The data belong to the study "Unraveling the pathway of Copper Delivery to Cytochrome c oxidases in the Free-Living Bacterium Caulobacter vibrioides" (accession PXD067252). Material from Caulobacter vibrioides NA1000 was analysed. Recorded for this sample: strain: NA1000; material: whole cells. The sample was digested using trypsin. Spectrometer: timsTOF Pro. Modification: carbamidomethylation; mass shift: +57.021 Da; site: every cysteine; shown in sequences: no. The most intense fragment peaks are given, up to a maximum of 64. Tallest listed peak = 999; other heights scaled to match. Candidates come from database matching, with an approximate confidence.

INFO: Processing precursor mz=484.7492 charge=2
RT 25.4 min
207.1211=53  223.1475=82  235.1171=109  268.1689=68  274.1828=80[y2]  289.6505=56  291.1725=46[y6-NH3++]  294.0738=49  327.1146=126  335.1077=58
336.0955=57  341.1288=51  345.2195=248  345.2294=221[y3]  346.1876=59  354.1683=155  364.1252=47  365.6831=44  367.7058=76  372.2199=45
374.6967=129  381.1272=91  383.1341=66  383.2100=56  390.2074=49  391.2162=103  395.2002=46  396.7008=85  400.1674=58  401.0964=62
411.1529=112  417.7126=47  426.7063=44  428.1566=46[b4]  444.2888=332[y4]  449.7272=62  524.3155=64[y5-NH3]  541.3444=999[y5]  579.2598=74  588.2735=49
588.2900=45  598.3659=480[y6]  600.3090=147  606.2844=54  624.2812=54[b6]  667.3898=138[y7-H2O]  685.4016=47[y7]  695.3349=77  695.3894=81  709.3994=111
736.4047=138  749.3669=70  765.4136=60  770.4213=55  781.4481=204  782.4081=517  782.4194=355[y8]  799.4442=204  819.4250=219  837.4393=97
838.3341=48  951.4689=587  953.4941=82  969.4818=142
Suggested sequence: WN[-17.0265]SGPVAVR 0.70
Observed mass: 967.484 Da